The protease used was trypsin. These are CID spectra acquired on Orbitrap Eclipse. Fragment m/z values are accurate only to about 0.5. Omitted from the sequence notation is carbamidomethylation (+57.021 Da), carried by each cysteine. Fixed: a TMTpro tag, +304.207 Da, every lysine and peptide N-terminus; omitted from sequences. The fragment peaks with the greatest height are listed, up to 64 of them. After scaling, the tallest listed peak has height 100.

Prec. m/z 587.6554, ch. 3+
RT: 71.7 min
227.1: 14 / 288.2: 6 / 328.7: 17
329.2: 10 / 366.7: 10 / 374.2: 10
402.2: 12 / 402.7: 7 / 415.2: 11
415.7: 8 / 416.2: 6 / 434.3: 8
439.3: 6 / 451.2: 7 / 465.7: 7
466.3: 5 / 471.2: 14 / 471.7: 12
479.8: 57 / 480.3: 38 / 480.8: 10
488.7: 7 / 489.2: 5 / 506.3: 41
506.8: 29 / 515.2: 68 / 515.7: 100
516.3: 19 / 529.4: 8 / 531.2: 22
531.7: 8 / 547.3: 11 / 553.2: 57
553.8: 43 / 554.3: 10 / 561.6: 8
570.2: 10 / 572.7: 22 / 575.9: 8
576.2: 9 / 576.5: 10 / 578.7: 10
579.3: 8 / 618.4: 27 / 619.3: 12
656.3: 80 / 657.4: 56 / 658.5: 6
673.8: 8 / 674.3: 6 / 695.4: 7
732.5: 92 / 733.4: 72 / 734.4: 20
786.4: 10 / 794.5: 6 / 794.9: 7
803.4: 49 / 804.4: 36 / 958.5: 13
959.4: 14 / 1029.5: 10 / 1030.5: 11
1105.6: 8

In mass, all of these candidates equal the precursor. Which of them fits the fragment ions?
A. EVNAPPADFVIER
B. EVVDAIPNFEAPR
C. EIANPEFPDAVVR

C fits best. Tally of matched b and y ions: 2 for A, 4 for B and 14 for C.

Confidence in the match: 99%
Fragment ions:
- y_6, 656.3
- y_6^2, 328.7
- y_7, 803.4
- y_7^2, 402.2
- y_9, 1029.5
- y_9^2, 515.7
- y_10^2, 572.7
- b_1, 434.3
- b_2, 547.3
- b_3, 618.4
- b_4, 732.5
- b_6, 958.5
- b_6^2, 479.8
- b_7, 1105.6
- b_7^2, 553.2
- y_7-NH3, 786.4
- b_2-H2O, 529.4
- b_3 iso1, 619.3